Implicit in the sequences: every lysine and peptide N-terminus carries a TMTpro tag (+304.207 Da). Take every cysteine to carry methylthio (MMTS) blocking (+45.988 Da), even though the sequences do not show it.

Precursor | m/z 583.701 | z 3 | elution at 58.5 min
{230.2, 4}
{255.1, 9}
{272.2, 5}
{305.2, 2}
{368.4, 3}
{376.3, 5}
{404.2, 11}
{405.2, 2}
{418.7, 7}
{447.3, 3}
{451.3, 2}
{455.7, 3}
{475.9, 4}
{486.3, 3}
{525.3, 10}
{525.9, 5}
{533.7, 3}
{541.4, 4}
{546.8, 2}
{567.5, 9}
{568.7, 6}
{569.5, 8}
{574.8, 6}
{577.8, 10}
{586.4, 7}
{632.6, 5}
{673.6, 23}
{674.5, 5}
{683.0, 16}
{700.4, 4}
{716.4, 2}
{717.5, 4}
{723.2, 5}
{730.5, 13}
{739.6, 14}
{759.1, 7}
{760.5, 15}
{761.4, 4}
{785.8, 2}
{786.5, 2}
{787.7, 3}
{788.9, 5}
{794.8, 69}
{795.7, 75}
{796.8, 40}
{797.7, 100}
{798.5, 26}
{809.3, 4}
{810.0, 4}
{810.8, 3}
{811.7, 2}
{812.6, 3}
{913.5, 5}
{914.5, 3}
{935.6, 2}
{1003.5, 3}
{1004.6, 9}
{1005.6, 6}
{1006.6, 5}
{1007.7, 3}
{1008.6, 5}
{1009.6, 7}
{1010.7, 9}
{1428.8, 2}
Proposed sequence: VKGGVDVTLPR (0.99)
Theoretical neutral mass: 1748.0805 Da
Intensity explained: 24%
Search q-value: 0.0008
Protein match: Neuroblast differentiation-associated protein AHNAK (AHNAK, Q09666)
Measured neutral mass: 1748.081 Da
Order not fixed by the main ion series: D6-V7, P10-R11
Fragment annotation: 272.2: y2; 486.3: y4; 700.4: y6; 913.5: y9; 673.6: y10(2+); 404.2: b1; 447.3: b3(2+); 475.9: b4(2+); 525.3: b5(2+); 632.6: b7(2+); 683.0: b8(2+); 739.6: b9(2+); 255.1: y2-17; 567.5: y5-18; 730.5: b9-18(2+); 376.3: a1; 577.8: parent-18(3+); 405.2: b1 13C; 914.5: y9 13C

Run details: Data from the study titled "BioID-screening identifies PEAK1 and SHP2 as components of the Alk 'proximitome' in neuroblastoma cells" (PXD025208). The sample derives from Homo sapiens. The sample: strain: neuroblastoma cell line expressing inducible ALK-BirA*; material: cells; extract: streptavidin pull-down of biotinylated proteins. Proteins were cut into peptides with trypsin. Setup: Orbitrap Fusion Lumos, CID. The fragment scans are low resolution (about ±0.5 m/z).